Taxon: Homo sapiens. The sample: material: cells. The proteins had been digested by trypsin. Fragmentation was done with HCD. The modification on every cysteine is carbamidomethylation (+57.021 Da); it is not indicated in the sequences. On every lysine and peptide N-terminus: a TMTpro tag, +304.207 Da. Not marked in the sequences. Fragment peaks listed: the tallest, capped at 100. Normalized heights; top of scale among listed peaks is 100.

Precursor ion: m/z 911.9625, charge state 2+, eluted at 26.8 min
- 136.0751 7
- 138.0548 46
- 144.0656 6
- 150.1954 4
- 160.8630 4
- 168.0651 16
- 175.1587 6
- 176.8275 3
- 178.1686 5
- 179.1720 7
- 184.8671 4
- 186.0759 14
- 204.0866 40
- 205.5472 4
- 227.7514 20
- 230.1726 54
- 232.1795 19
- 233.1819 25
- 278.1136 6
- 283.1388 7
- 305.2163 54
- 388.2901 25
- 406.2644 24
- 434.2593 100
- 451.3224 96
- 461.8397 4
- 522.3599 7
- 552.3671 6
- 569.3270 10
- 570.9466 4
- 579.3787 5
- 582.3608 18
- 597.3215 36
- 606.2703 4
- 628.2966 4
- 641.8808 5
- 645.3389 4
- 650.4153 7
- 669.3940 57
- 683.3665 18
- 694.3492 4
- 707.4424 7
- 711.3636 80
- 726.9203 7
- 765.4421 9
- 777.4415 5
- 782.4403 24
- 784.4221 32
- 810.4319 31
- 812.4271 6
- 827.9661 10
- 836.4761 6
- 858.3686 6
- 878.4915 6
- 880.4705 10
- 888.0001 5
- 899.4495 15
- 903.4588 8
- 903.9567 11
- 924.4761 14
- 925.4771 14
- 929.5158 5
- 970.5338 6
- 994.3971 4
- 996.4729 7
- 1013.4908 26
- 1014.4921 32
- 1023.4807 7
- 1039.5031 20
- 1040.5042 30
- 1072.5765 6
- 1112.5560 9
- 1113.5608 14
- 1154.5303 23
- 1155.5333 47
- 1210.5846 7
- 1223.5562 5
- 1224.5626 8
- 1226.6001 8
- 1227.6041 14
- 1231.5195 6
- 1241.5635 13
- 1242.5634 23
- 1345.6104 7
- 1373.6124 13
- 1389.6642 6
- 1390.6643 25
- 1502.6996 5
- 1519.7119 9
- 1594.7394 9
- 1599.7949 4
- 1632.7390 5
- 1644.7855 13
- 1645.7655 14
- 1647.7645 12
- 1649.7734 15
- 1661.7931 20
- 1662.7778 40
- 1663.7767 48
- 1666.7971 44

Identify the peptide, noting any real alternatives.
1) EYNVNDDSMK 0.99

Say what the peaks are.
434.2593 (b1); 451.3224 (y1); 711.3636 (b3); 669.3940 (y3); 305.2163 (whole tag); 597.3215 (b2); 784.4221 (y4); 1014.4921 (y6 13C); 810.4319 (b4); 1013.4908 (y6); 782.4403 (a4); 406.2644 (a1); 1154.5303 (b7); 1039.5031 (b6); 582.3608 (y2); 683.3665 (a3); 899.4495 (y5); 925.4771 (b5 13C); 924.4761 (b5); 1241.5635 (b8); 569.3270 (a2); 1112.5560 (y7); 1226.6001 (y8); 136.0751 (Imm-Y); 996.4729 (y6-NH3); 1389.6642 (y9); 1223.5562 (b8-H2O)

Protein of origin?
Helicase-like transcription factor (HLTF, Q14527), residues 331 to 340.

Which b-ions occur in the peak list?
b1, b2, b3, b4, b5, b6, b7 and b8.

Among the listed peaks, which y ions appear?
y1, y2, y3, y4, y5, y6, y7, y8 and y9.

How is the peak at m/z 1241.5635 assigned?
m/z 1241.5635 represents b8, namely the first 8 residues (EYNVNDDS), charge 1+.